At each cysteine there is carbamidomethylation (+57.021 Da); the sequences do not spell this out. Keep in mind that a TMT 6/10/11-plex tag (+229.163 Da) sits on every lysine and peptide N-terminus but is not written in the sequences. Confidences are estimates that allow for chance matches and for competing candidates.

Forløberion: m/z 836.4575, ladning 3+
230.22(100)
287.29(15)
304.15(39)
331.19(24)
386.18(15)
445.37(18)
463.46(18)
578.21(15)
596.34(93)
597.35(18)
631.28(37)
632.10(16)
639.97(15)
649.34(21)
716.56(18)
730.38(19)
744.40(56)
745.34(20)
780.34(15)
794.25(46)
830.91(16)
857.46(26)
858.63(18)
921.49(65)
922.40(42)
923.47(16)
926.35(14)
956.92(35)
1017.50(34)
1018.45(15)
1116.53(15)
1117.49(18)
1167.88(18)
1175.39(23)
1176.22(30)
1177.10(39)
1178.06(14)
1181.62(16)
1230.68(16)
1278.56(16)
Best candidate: TNEGILCVIKPLDYEER, probability 99%
Molecular formula: C105[13C]8H185N25[15N]2O34S
Monoisotopic mass: 2506.3507 Da
Matched intensity: 60%
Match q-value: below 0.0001
Organism: Mus musculus
Order not shown by the fragments: E3-G4, P11-D13, Y14-E15, E16-R17
Identified fragments: 304.15 is y2; 596.34 is y4; 921.49 is y7; 1278.56 is y8; 639.97 is y8²⁺; 331.19 is b1; 445.37 is b2; 631.28 is b4; 744.40 is b5; 857.46 is b6; 1017.50 is b7; 1116.53 is b8; 794.25 is b10²⁺; 956.92 is b13²⁺; 578.21 is y4-H2O; 597.35 is y4 M+1; 632.10 is b4 M+1; 745.34 is b5 M+1; 858.63 is b6 M+1; 922.40 is y7 M+1; 1018.45 is b7 M+1

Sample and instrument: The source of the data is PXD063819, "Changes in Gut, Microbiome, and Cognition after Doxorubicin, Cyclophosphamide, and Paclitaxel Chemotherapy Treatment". Sample origin: Mus musculus. Mice were treated with chemotherapy (doxorubicin, cyclophosphamide and paclitaxel) to relate intestinal inflammation, gut microbiome changes and cognitive changes. Proteins were quantified in one TMT multiplex combining treated and control samples, split into basic-pH super-fractions. Digestion of the proteins employed trypsin. Instrument: Orbitrap Eclipse. Fragment tolerance: 0.5 m/z.